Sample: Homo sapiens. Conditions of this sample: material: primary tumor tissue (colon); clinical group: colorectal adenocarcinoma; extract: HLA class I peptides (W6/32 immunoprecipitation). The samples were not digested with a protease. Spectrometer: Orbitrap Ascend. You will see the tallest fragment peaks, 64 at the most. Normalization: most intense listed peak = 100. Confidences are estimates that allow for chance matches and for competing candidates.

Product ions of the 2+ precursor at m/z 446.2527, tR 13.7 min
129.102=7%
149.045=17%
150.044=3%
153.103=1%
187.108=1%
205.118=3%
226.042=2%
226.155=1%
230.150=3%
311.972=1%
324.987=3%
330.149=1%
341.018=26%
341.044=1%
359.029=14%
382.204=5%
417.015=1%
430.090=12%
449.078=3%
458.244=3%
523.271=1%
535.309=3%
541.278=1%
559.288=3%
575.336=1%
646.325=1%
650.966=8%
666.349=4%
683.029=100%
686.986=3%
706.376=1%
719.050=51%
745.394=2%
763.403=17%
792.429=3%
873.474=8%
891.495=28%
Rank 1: KPMTKTSV
P(correct): 85%
Not ruled out: none in contention
Elemental formula: C38H70N10O12S; Calculated monoisotopic mass: 890.4895 Da; Explained intensity: 19%; Backbone bonds with an ion: 5 of 7; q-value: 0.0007; Protein: WASH complex subunit 4 (WASHC4, Q2M389); Organism: Homo sapiens; Residues the ladder does not order: K5-T6, S7-V8
Interpreted peaks:
p	891.50
y7	763.40
y7(2+)	382.20
y6	666.35
y5	535.31
b4	458.24
y2	205.12
y7-H2O	745.39
b2	226.16
y2-H2O	187.11